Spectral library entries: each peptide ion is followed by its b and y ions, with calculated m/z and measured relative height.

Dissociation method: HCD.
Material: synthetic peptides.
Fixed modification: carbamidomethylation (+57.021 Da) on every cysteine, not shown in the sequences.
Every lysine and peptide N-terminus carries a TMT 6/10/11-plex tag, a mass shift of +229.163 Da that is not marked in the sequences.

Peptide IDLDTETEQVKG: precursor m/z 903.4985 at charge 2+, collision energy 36
343.254 31 b1
433.297 56 y2
458.281 100 b2
532.366 27 y3
571.365 17 b3
660.424 27 y4
686.392 83 b4
787.440 15 b5
789.467 14 y5
865.982 16 b11^2+
890.514 24 y6
916.482 29 b6
1017.530 15 b7
1019.557 11 y7
1120.605 31 y8
1146.573 24 b8
1235.632 13 y9
1274.631 27 b9
1348.716 15 y10
1373.700 13 b10
1463.743 14 y11

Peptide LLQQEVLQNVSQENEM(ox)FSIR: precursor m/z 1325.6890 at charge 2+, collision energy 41
175.119 29 y1
288.203 10 y2
343.254 100 b1
375.235 11 y3
456.338 59 b2
522.303 13 y4
584.397 47 b3
669.339 1 y5
712.456 31 b4
841.498 62 b5
912.424 1 y7
940.567 31 b6
1053.651 13 b7
1181.709 7 b8
1295.752 4 b9
1394.820 2 b10

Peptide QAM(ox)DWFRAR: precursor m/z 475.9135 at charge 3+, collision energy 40
120.081 15 Imm-F
175.119 32 y1
201.632 2 y3^2+
246.156 17 y2
275.166 6 y4^2+
358.229 46 b1
368.206 100 y5^2+
402.257 3 y3
425.720 7 y6^2+
429.266 38 b2
549.326 7 y4
576.301 2 b3
691.328 4 b4
735.405 6 y5
850.432 2 y6